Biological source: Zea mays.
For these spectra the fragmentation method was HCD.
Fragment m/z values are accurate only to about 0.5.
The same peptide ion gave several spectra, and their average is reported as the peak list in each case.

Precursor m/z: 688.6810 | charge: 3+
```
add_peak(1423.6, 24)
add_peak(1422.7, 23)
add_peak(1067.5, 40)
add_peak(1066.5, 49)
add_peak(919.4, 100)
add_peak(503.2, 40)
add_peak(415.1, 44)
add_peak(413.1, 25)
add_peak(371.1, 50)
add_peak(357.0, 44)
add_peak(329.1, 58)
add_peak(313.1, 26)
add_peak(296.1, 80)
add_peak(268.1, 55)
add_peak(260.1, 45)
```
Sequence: [+42.0106]-ASLQVTPTSAFTEWNELK (highly likely)
PTMs: acetylation on the N-terminus; Calculated monoisotopic mass: 2063.0211 Da; Bond coverage: 5 of 17
Peak annotations: 260.1: y2 +LK; 503.2: y4 +NE; 919.4: y7 +TEW; 1066.5: y8 +F; 1422.7: y12; 296.1: b3-H2O; 1067.5: y8 iso1; 1423.6: y12 iso1